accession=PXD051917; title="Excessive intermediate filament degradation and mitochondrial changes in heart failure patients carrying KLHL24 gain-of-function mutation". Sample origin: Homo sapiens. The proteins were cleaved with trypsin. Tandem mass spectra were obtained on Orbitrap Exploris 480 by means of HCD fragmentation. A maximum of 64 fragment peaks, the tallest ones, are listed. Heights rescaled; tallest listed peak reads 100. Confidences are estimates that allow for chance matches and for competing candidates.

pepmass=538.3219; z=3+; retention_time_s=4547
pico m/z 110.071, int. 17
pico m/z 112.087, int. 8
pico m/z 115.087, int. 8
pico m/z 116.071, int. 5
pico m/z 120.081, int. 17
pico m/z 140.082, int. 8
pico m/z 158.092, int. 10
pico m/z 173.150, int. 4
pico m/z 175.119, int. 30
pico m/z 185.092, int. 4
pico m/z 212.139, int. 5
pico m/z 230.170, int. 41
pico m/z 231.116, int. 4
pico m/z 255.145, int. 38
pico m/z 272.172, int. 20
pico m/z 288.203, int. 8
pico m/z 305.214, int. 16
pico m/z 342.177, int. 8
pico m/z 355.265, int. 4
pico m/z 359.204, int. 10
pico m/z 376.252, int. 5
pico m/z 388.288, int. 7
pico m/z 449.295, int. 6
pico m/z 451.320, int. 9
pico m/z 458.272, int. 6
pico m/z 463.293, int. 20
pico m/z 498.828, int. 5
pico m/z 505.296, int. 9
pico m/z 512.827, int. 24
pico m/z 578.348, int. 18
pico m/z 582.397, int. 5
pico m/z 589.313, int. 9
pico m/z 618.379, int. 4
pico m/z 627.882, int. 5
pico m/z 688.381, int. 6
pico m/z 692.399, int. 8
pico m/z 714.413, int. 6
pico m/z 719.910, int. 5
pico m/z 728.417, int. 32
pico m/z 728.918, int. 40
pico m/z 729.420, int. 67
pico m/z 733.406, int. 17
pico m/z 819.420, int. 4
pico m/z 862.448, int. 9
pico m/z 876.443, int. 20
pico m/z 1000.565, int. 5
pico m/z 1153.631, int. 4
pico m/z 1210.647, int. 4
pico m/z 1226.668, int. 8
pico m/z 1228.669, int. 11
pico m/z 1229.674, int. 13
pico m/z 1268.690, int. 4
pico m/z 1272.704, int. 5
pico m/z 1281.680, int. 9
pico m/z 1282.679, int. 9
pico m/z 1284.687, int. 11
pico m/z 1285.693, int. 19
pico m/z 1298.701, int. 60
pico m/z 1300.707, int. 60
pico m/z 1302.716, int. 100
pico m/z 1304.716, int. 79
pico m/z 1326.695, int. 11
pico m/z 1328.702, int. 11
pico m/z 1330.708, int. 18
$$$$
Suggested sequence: [TMTpro]-K[TMTpro]GMVMVSPR - very strong
Formula: C58[13C]14H127N15[15N]4O17S2
Bonds covered: 8 of 8
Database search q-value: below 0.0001
Protein match: GTP-binding protein 1 (GTPBP1, O00178)
Residues: 475-483
Species: Homo sapiens
Precursor neutral mass: 1611.944 Da
Order not shown by the fragments: none
Marked peaks:
175.119,y1
272.172,y2
359.204,y3
458.272,y4
589.313,y5
688.381,y6
819.420,y7
876.443,y8
463.293,b3^2
512.827,b4^2
578.348,b5^2
627.882,b6^2
158.092,y1-NH3
255.145,y2-NH3
342.177,y3-NH3
112.087,immonium R-NH3
305.214,intact tag